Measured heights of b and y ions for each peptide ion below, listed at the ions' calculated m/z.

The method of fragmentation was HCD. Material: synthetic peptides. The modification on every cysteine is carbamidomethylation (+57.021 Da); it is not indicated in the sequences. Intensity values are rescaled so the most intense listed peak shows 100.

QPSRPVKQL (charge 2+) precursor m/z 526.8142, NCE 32
132.102	13	y_1
260.160	30	y_2
397.238	37	b_7++
461.267	100	b_8++
665.373	45	b_6
793.468	39	b_7
827.510	41	y_7

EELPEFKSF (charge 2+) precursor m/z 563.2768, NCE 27
166.086	5	y_1
253.118	5	y_2
259.092	55	b_2
372.177	9	b_3
377.692	83	y_6++
381.213	10	y_3
434.234	14	y_7++
528.282	13	y_4
598.272	1	b_5
657.324	8	y_5
745.340	1	b_6
754.377	100	y_6
867.461	13	y_7
960.467	1	b_8
996.504	1	y_8

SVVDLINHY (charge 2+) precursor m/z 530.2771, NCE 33
182.081	1	y_1
187.108	100	b_2
286.176	6	b_3
319.140	56	y_2
330.179	2	y_5++
401.203	8	b_4
433.183	52	y_3
437.227	1	y_7++
514.287	1	b_5
546.267	24	y_4
659.351	39	y_5
774.378	68	y_6
873.446	83	y_7

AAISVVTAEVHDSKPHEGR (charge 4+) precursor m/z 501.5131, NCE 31
143.081	18	b_2
175.119	5	y_1
232.140	8	y_2
256.166	9	b_3
298.151	7	y_5++
343.198	4	b_4
354.841	2	y_9+++
361.183	5	y_3
405.714	8	y_7++
430.878	2	y_11+++
454.557	11	y_12+++
463.228	7	y_8++
488.239	27	y_13+++
498.242	2	y_4
521.262	35	y_14+++
531.757	27	y_9++
548.290	3	b_16+++
554.285	6	y_15+++
581.292	17	y_10++
583.296	10	y_16+++
595.295	34	y_5
645.813	19	y_11++
681.331	43	y_12++
731.855	100	y_13++
781.390	75	y_14++
810.422	12	y_7
830.924	8	y_15++
874.440	15	y_16++
925.449	10	y_8
1062.508	8	y_9
1161.576	2	y_10

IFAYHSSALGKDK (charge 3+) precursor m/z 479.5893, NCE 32
147.113	26	y_1
261.160	16	b_2
262.140	18	y_2
332.197	3	b_3
390.235	2	y_3
403.224	2	y_8++
447.256	12	y_4
471.754	62	y_9++
553.285	34	y_10++
560.340	12	y_5
588.314	12	b_11++
588.804	86	y_11++
631.377	4	y_6
662.338	100	y_12++
718.409	14	y_7
805.441	32	y_8
877.420	5	b_8
942.500	9	y_9

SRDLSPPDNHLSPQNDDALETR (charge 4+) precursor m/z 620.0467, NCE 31
175.119	12	y_1
244.140	2	b_2
259.650	6	y_4++
276.167	45	y_2
295.169	1	y_5++
328.672	8	b_6++
359.167	4	b_3
377.198	2	b_7++
405.209	69	y_3
472.251	7	b_4
472.900	2	b_13+++
518.293	68	y_4
537.257	2	y_14+++
553.601	2	b_15+++
559.283	64	b_5
560.263	41	b_10++
579.773	3	y_10++
589.330	55	y_5
591.943	3	b_16+++
616.805	25	b_11++
656.336	1	b_6
660.321	100	b_12++
669.312	2	y_18+++
704.357	52	y_6
708.847	11	b_13++
753.389	1	b_7
772.876	29	b_14++
797.383	1	y_21+++
819.384	24	y_7
829.898	5	b_15++
868.416	11	b_8
887.411	5	b_16++
911.422	2	y_16++
933.427	23	y_8
944.925	13	b_17++
980.443	7	b_18++
982.459	9	b_9
1003.464	1	y_18++
1119.518	4	b_10
1158.539	2	y_10
1232.602	6	b_11
1319.634	5	b_12

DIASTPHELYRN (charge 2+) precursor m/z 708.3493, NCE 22
133.061	2	y_1
229.118	27	b_2
289.162	13	y_2
300.155	30	b_3
387.187	14	b_4
416.209	5	y_6++
426.198	2	b_8++
452.225	19	y_3
464.735	35	y_7++
488.235	7	b_5
515.259	16	y_8++
558.775	35	y_9++
565.309	12	y_4
585.288	3	b_6
594.294	78	y_10++
642.323	34	b_11++
650.836	35	y_11++
694.352	15	y_5
722.347	7	b_7
831.411	5	y_6
851.389	7	b_8
928.464	100	y_7
964.473	7	b_9
1029.511	14	y_8
1116.543	16	y_9
1127.537	7	b_10
1187.580	11	y_10